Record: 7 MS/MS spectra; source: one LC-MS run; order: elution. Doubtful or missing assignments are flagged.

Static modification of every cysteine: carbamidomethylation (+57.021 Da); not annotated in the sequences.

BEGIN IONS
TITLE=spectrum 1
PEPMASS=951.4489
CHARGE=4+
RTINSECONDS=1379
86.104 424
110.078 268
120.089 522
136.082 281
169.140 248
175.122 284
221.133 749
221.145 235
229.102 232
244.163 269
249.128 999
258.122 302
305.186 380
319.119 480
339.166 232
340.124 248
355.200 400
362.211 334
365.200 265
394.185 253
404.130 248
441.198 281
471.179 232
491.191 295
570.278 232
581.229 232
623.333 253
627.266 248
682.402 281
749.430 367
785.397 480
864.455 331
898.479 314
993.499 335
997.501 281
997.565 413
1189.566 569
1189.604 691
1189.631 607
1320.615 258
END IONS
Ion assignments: -
Candidates, best first: none found

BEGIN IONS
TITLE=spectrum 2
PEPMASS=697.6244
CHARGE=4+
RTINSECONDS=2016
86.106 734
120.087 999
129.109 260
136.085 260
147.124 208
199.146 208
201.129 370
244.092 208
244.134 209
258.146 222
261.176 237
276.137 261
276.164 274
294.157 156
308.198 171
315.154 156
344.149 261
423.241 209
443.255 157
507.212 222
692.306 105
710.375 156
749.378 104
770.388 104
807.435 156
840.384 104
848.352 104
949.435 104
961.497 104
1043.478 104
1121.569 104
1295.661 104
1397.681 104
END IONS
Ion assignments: -
Candidates, best first: none found

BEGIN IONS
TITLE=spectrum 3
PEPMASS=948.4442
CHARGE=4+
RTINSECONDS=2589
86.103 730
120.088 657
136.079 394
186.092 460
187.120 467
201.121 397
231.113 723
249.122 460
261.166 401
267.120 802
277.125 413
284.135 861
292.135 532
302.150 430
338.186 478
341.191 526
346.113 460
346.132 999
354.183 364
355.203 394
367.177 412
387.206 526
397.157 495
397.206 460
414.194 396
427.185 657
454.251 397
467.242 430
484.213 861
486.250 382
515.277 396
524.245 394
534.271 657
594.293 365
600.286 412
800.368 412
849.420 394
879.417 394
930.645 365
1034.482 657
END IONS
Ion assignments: -
Candidates, best first: unidentified

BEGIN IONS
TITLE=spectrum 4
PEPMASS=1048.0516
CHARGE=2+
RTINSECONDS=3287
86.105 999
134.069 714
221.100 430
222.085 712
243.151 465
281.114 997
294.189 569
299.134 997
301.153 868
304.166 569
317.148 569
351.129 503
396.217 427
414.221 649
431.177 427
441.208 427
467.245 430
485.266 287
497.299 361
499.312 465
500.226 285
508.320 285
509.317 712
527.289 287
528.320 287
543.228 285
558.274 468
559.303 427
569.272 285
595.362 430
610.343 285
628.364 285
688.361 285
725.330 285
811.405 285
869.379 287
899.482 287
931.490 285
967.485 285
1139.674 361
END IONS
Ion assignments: -
Candidates, best first: no peptide assigned

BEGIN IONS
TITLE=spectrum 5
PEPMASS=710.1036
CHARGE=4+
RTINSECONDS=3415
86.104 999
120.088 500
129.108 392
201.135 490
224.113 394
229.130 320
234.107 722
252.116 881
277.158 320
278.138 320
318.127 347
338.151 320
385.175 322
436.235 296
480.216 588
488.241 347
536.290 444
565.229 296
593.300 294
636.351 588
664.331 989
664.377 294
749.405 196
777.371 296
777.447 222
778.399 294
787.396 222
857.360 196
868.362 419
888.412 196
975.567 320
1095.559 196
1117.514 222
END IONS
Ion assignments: -
Candidates, best first: no reliable match

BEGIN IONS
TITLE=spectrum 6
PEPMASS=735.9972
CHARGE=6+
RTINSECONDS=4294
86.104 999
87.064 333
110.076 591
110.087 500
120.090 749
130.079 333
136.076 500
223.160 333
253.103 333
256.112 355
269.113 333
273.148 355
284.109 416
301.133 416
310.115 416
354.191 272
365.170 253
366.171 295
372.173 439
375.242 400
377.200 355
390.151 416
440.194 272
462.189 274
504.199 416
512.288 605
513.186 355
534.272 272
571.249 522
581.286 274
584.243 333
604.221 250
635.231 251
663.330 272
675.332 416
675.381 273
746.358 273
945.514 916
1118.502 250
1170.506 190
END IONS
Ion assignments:
y3+ +ISR 375.242
y4+ +H 512.288
b6+ 635.231
Y immonium 136.076
Candidates, best first: {"MGNANM[+15.9949]IDSMIHDGLWDAFNDYHMGITADNVAQAYHISR": "35%", "M[+15.9949]GNANMIDSMIHDGLWDAFNDYHMGITADNVAQAYHISR": "15%", "something else": "50%"}
The peaks do not settle the modification site.

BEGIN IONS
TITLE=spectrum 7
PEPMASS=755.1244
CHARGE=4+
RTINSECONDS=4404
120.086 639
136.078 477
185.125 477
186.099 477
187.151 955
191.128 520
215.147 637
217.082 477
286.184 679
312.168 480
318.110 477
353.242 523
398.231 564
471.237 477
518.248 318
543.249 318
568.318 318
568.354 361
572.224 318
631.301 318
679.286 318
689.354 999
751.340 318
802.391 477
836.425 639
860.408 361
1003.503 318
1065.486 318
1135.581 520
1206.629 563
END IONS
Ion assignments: -
Candidates, best first: unknown

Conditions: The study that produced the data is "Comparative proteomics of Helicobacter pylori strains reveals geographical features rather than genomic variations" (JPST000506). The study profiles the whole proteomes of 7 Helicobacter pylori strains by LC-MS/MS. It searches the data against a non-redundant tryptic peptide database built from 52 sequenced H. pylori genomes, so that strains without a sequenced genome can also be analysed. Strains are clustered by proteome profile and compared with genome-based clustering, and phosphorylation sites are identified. The sample: organism: Helicobacter pylori. Digestion: trypsin.